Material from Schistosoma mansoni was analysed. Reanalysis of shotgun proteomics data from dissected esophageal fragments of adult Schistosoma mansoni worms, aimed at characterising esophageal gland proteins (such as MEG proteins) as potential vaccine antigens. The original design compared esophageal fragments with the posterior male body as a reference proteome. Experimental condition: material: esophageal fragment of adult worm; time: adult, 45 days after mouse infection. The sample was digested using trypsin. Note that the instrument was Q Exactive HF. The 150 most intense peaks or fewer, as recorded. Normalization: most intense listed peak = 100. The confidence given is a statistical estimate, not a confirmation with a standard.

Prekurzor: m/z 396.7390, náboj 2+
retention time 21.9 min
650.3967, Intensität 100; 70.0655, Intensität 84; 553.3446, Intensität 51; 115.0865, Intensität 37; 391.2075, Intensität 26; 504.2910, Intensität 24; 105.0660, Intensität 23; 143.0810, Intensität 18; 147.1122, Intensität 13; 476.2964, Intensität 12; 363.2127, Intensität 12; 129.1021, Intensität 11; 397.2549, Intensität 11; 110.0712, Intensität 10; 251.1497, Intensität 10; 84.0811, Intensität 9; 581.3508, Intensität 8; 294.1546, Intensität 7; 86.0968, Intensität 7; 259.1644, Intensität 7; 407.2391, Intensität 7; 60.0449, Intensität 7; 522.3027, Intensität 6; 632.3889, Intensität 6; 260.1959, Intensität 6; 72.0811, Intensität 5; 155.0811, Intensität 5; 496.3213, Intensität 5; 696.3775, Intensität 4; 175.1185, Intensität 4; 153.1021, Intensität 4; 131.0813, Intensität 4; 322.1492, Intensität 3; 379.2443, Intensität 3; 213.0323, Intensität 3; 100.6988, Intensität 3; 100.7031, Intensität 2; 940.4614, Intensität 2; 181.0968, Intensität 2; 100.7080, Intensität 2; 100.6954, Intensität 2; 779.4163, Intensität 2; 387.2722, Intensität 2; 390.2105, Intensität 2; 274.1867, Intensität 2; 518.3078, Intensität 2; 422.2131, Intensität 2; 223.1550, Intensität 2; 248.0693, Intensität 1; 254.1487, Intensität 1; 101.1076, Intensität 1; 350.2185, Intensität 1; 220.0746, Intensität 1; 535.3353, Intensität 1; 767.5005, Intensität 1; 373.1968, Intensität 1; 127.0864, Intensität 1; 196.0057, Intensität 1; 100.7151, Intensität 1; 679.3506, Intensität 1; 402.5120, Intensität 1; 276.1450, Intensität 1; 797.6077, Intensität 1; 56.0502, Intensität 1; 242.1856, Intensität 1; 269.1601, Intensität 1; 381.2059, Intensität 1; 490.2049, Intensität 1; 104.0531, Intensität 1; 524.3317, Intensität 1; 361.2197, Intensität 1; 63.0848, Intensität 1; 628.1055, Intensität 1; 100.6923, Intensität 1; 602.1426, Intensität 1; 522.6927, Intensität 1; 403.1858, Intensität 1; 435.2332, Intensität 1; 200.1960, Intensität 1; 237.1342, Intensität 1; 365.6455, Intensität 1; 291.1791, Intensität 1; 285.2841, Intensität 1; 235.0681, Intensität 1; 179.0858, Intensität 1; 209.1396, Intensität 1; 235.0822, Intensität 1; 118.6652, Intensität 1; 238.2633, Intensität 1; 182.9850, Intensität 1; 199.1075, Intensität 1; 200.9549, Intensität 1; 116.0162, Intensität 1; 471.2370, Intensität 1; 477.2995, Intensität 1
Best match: AAPGVHLK (probable, 95%)
From protein: Voltage-dependent anion-selective channel,putative (G4M1U8); Residues: 62-69; Protein's organism: Schistosoma mansoni; Precursor neutral mass: 791.463 Da
Ion assignments: 147.1122 -> y1, 260.1959 -> y2, 496.3213 -> y4, 553.3446 -> y5, 650.3967 -> y6, 361.2197 -> y7++, 143.0810 -> b2, 129.1021 -> y1-H2O, 242.1856 -> y2-H2O, 379.2443 -> y3-H2O, 115.0865 -> a2, 127.0864 -> internal PG-CO, 155.0811 -> internal PG, 209.1396 -> internal VH-CO, 223.1550 -> internal HL-CO, 237.1342 -> internal VH, 251.1497 -> internal HL, 254.1487 -> internal PGV, 294.1546 -> internal GVH, 350.2185 -> internal VHL, 391.2075 -> internal PGVH, 407.2391 -> internal GVHL, 504.2910 -> internal PGVHL, 70.0655 -> Imm-P, 72.0811 -> Imm-V, 84.0811 -> Imm-K-NH3, 86.0968 -> Imm-L/I, 101.1076 -> Imm-K, 110.0712 -> Imm-H